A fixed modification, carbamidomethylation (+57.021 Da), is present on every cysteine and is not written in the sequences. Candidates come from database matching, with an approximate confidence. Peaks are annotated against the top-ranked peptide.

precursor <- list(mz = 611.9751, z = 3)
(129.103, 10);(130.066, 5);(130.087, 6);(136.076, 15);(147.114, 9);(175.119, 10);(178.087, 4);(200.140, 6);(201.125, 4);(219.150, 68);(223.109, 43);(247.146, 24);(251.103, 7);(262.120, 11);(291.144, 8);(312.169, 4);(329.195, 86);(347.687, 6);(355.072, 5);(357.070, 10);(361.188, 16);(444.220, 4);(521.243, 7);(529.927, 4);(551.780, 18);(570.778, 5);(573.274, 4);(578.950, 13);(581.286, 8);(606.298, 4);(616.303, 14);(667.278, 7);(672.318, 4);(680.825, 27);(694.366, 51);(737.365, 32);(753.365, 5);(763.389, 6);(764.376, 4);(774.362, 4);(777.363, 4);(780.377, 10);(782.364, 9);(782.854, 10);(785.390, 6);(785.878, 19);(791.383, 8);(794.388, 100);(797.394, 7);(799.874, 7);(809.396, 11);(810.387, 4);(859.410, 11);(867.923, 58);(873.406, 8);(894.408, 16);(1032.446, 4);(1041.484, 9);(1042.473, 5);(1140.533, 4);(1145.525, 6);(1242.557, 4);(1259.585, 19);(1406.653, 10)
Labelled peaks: y1 +R 175.119, y3 +GP 329.195, y4 +D 444.220, y5 +H 581.286, y5++ 291.144, y6 +I 694.366, y6++ 347.687, y7 +N[Deamidated] 809.396, y9++ +HR 551.780, y10++ +E 616.303, y11++ +E 680.825, y12++ +L 737.365, y13++ +N 794.388, y13+++ 529.927, y14++ +F 867.923, y14+++ 578.950, b2 +VF 247.146, b3 +N 361.188, b9++ 570.778, b12++ +IHD 753.365, y3-NH3 312.169, y7-H2O 791.383, y11-NH3++ 672.318, y13-H2O++ 785.390, y13-NH3++ 785.878, y14-NH3++ 859.410, a2 219.150, p-NH3+++ 606.298, internal FN 262.120
Plausible peptides: {"VFNLEEHRN[Deamidated]IHDGPR": "high, 98%"}
Mods: deamidation on N9
Molecular formula: C79H120N26O25
Calculated monoisotopic mass: 1832.8918 Da
Precursor mass error: +6.4 ppm
Bond coverage: 12 of 14
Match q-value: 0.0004
From protein: Histidine-rich glycoprotein (hrg, A0A915VF08)
Protein's organism: Equus caballus

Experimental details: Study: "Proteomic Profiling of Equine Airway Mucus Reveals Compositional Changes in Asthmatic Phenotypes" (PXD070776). The specimen is from Equus caballus. Sample details: material: airway mucus from bronchoalveolar lavage fluid; extract: Alcian Blue precipitated mucus pellet, FASP tryptic digest. Peptides were produced with trypsin as the protease. Instrument used: Q Exactive HF. Fragmentation used: HCD.